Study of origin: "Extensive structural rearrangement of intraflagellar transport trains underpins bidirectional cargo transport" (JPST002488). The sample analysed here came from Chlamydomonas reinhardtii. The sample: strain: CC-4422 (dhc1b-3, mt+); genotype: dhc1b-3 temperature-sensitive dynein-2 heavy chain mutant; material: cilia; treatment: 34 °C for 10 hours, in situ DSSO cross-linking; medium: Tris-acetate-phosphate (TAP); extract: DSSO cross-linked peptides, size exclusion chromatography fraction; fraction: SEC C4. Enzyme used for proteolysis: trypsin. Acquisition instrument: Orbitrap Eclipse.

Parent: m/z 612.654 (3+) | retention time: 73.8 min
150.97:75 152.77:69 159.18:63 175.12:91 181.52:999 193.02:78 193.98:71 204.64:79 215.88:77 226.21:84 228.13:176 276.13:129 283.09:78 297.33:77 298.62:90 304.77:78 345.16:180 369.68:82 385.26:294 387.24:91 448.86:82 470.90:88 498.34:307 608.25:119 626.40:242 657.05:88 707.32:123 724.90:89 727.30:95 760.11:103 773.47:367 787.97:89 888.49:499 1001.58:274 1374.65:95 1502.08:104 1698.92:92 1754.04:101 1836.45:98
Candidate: FQC[Carbamidomethyl]ATVQLDFQLPIR - 99%
Elemental formula: C83H130N22O23S; Calculated monoisotopic mass: 1834.9400 Da; Explained intensity: 45%; Bonds covered: 10 of 14; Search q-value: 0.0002; Protein match: threonine--tRNA ligase (CHLRE_06g273300v5, A0A2K3DNH7); Species: Chlamydomonas reinhardtii; Neutral mass: 1834.940 Da; Order taken from the database: F1-Q2, C3-T5, P13-I14
Peaks accounted for:
150.97 75 ?
152.77 69 ?
159.18 63 ?
175.12 91 y1
181.52 999 ?
193.02 78 ?
193.98 71 ?
204.64 79 ?
215.88 77 ?
226.21 84 ?
228.13 176 VQ internal
276.13 129 b2
283.09 78 ?
297.33 77 ?
298.62 90 ?
304.77 78 ?
345.16 180 ?
369.68 82 ?
385.26 294 y3
387.24 91 y6^2
448.86 82 ?
470.90 88 ?
498.34 307 y4
608.25 119 b5
626.40 242 y5
657.05 88 ?
707.32 123 b6
724.90 89 ?
727.30 95 ?
760.11 103 ?
773.47 367 y6
787.97 89 ?
888.49 499 y7
1001.58 274 y8
1374.65 95 ?
1502.08 104 ?
1698.92 92 ?
1754.04 101 ?
1836.45 98 ?